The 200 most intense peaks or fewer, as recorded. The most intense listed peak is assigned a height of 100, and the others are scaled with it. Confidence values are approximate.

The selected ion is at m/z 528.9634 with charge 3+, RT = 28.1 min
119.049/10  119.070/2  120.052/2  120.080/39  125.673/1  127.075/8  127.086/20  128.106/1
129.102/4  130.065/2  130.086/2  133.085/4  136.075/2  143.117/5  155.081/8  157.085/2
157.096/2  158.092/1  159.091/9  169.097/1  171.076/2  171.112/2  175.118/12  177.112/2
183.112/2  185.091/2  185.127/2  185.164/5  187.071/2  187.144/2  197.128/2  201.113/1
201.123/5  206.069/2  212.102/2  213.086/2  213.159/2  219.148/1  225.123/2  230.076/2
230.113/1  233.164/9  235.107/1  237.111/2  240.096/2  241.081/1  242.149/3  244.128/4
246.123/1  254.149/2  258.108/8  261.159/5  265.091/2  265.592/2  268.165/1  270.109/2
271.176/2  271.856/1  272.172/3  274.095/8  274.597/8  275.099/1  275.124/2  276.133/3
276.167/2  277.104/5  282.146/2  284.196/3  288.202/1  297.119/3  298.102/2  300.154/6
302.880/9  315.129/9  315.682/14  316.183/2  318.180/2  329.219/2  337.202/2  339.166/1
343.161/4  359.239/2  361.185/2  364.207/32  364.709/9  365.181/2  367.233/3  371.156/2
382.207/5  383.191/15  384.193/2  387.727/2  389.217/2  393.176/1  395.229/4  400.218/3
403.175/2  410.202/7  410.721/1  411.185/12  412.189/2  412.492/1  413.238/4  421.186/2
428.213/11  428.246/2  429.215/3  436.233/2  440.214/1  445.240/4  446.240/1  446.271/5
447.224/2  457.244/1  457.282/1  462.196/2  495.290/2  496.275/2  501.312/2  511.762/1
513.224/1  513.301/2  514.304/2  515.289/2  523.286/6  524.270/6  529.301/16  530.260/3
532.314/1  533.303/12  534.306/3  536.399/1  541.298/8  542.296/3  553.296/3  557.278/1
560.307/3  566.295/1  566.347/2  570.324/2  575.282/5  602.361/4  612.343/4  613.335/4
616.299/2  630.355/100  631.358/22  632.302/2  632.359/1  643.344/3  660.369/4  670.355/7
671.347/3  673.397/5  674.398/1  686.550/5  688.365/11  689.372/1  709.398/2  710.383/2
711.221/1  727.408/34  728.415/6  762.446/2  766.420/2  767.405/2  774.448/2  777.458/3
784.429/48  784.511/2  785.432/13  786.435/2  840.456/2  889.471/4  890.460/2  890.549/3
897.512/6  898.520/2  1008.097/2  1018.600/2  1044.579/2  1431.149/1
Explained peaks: immonium F (120.08) | internal-GP-CO (127.09) | internal-GI-CO (143.12) | internal-GP (155.08) | internal-PS-CO (157.10) | y1-NH3 (158.09) | internal-GI (171.11) | y1 (175.12) | internal-PS (185.09) | internal-AI (185.13) | internal-EG (187.07) | a2 (230.11) | internal-IF-CO (233.16) | b2-H2O (240.10) | b2-NH3 (241.08) | b2 (258.11) | internal-IF (261.16) | internal-IGP (268.17) | y2-NH3 (271.18) | internal-PPS (282.15) | internal-GII (284.20) | y2 (288.20) | b3-H2O (297.12) | b3-NH3 (298.10) | internal-EGI (300.15) | b3 (315.13) | y6++ (315.68) | y6++ M+1 (316.18) | internal-FIG (318.18) | internal-GPPS (339.17) | internal-PSSA (343.16) | y3 (359.24) | y7++ (364.21) | y7++ M+1 (364.71) | a4 (400.22) | b4-H2O (410.20) | b4-NH3 (411.19) | b4-NH3 M+1 (412.19) | internal-EGII (413.24) | b4 (428.21) | b4 M+1 (429.22) | internal-PPSSA (440.21) | y4 (446.27) | a5 (513.30) | y5-H2O (515.29) | p-NH3+++ (523.29) | b5-NH3 (524.27) | y5 (533.30) | y5 M+1 (534.31) | b5 (541.30) | b5 M+1 (542.30) | internal-PPSSAI (553.30) | y6-H2O (612.34) | y6-NH3 (613.34) | y6 (630.36) | y6 M+1 (631.36) | y6 M+2 (632.36) | a6 (660.37) | b6-H2O (670.36) | b6 (688.37) | b6 M+1 (689.37) | y7-H2O (709.40) | y7-NH3 (710.38) | y7 (727.41) | y7 M+1 (728.42) | y8-H2O (766.42) | y8-NH3 (767.41) | y8 (784.43) | y8 M+1 (785.43) | y8 M+2 (786.44) | b8-H2O (840.46) | y9 (897.51) | y9 M+1 (898.52) | y10 (1044.58)
Candidate: QEGIIFIGPPSSAIR
Match confidence: 0.99
Modified residues: none; Theoretical neutral mass: 1583.8671 Da; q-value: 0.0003; Organism: Mus musculus; Observed mass: 1583.868 Da

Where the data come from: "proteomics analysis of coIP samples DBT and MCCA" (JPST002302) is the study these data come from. Sampled organism(s): Mus musculus. Experimental condition: treatment: anti-MCCA antibody pull-down. Protein digestion was performed with trypsin. Fragmentation: HCD; instrument: Q Exactive.